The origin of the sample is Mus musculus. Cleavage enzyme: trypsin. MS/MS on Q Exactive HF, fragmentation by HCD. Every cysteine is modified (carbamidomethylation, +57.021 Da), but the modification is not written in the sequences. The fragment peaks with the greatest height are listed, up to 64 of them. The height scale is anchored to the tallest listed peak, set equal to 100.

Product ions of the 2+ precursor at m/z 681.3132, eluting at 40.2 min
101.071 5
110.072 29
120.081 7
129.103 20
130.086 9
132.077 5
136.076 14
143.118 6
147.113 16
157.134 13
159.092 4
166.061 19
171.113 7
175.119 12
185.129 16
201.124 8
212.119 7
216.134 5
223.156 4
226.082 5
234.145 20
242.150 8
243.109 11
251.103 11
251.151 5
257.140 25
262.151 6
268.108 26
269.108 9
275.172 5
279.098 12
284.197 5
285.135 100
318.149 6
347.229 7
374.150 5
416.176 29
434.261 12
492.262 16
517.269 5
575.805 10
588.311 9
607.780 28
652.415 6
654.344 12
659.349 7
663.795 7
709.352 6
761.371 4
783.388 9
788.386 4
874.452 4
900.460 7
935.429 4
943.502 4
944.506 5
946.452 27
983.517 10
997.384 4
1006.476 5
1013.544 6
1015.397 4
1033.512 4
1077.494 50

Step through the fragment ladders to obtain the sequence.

In neutral form, the 2+ precursor at m/z 681.3132 has a mass of 1360.612 Da.

y ladder, starting at 19.018 for water plus a proton, read from the C-terminus:
y1 147.113: +128.095 = K
y2 234.145: +87.032 = S
y3 347.229: +113.084 = L/I
y4 434.261: +87.032 = S
y6 654.344: +220.083 = tentatively G + Y, order unknown
y7 783.388: +129.044 = E
y8 946.452: +163.064 = Y
y9 1077.494: +131.042 = M
The last y ion falls 284.13 short of MH+, which corresponds to tentatively F + H, order unknown

b series, reading in from the N-terminus, initial value a proton (1.007):
b2 285.135: +284.128 = tentatively F + H, order unknown
b3 416.176: +131.041 = M
b 1015.397: +599.221 = residues left unassigned
From the last b ion to the whole peptide (MH+ - H2O): 328.21 = residues left unassigned

These steps get as far as [284.128]MYE[220.083]SLSK, leaving the gaps open. L is written for L/I.

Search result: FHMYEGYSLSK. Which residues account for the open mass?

The gap of 284.128 is FH, calculated 284.127.
The gap of 220.083 is GY, calculated 220.085.
Its calculated mass is 1360.612 Da, and the precursor gives 1360.612.

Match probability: 0.99
Fragment matches: 110.072 [immonium H], 120.081 [immonium F], 129.103 [y1-H2O], 130.086 [y1-NH3], 136.076 [immonium Y], 147.113 [y1], 201.124 [internal SL], 216.134 [y2-H2O], 234.145 [y2], 251.103 [internal YS], 257.140 [a2], 269.108 [internal HM], 285.135 [b2], 347.229 [y3], 374.150 [b6-H2O++], 416.176 [b3], 434.261 [y4], 607.780 [y10++], 654.344 [y6], 783.388 [y7], 946.452 [y8], 997.384 [b8-H2O], 1015.397 [b8], 1077.494 [y9]